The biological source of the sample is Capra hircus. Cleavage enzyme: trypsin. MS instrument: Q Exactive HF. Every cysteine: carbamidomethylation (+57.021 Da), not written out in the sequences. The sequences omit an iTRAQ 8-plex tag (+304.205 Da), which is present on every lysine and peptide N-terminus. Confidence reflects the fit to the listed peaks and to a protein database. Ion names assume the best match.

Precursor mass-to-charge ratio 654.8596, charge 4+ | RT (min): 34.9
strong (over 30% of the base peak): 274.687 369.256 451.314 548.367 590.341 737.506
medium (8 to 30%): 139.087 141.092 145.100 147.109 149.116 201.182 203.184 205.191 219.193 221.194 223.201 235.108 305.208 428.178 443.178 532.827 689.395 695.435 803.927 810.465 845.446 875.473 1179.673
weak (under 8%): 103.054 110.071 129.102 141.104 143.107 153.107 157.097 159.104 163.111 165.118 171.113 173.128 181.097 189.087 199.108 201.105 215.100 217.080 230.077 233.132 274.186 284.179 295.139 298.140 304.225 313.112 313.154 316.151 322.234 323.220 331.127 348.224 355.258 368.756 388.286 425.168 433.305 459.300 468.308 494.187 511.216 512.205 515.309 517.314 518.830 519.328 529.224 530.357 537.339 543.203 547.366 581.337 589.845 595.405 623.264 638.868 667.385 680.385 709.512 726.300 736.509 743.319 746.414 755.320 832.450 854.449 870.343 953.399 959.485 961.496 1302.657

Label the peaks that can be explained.
171.113 (int. PT-CO), 181.097 (int. PT-H2O), 189.087 (int. DT-CO), 199.108 (int. PT), 215.100 (int. VD), 217.080 (int. DT), 230.077 (int. ND), 274.687 (y2²⁺), 298.140 (int. DTV-H2O), 305.208 (cleaved tag), 316.151 (int. DTV), 348.224 (y3²⁺), 369.256 (b1²⁺), 428.178 (int. DPTN), 433.305 (y1-H2O), 443.178 (int. PTED), 451.314 (y1), 459.300 (b3-H2O²⁺), 468.308 (b3²⁺), 529.224 (int. PTNDT), 530.357 (y2-H2O), 532.827 (b4²⁺), 548.367 (y2), 581.337 (b5-H2O²⁺), 590.341 (b5²⁺), 638.868 (b6²⁺), 680.385 (b7-H2O²⁺), 689.395 (b7²⁺), 695.435 (y3), 709.512 (a1), 737.506 (b1), 746.414 (b8²⁺), 803.927 (b9²⁺), 810.465 (y4), 845.446 (b10-H2O²⁺), 854.449 (b10²⁺), 961.496 (b12²⁺), 1179.673 (b5)

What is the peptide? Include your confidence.
- KPTEDPTNDTVDFPK - 99%

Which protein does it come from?
Catenin delta 1 (A0A8C2PD88), residues 626 to 640 (not unique: other genes encoding it, 7).

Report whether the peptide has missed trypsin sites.
No.

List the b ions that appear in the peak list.
b1, b3, b4, b5, b6, b7, b8, b9, b10 and b12.

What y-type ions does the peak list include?
y1, y2, y3 and y4.